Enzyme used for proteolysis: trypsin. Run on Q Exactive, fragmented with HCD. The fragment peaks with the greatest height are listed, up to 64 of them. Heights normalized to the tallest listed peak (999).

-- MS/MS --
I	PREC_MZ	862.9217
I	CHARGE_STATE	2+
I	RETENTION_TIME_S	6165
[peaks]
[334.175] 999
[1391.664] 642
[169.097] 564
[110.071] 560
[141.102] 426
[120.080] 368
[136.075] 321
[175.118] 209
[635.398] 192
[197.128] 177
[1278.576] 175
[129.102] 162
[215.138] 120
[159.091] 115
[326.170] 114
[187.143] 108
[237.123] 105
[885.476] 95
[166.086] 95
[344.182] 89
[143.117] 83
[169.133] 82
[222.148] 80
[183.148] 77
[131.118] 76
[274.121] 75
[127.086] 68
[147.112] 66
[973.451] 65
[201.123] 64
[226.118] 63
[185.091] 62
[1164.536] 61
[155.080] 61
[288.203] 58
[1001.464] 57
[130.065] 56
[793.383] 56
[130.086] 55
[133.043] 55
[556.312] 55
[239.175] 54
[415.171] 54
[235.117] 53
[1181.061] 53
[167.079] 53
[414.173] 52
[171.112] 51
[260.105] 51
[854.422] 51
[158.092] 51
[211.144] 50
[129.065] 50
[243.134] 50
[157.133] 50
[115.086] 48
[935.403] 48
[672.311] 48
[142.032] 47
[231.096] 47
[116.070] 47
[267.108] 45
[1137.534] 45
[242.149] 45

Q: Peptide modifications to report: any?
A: None to report.

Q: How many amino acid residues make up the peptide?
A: The peptide has 14 residues.

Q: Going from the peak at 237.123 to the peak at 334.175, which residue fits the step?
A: The interval measures 97.052 and matches proline (P), residue mass 97.053.

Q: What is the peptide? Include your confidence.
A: LTELMFEHYNIPAF (prob. 0.90)

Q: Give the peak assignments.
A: 110.071 = imm. H, 120.080 = imm. F, 136.075 = imm. Y, 141.102 = internal PA-CO, 166.086 = y1, 169.097 = internal PA, 183.148 = internal IP-CO, 187.143 = a2, 197.128 = b2-H2O, 211.144 = internal IP, 215.138 = b2, 231.096 = internal TE, 237.123 = y2, 243.134 = internal EL, 267.108 = internal EH, 326.170 = b3-H2O, 334.175 = y3, 344.182 = b3, 414.173 = internal FEH, 415.171 = internal HYN, 1001.464 = b8, 1137.534 = y9, 1164.536 = b9, 1278.576 = b10, 1391.664 = b11

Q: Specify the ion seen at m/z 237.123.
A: The peak at m/z 237.123 is y2: the last 2 residues (AF), charge 1+.

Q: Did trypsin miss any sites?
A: No.

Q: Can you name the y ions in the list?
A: y1, y2, y3 and y9.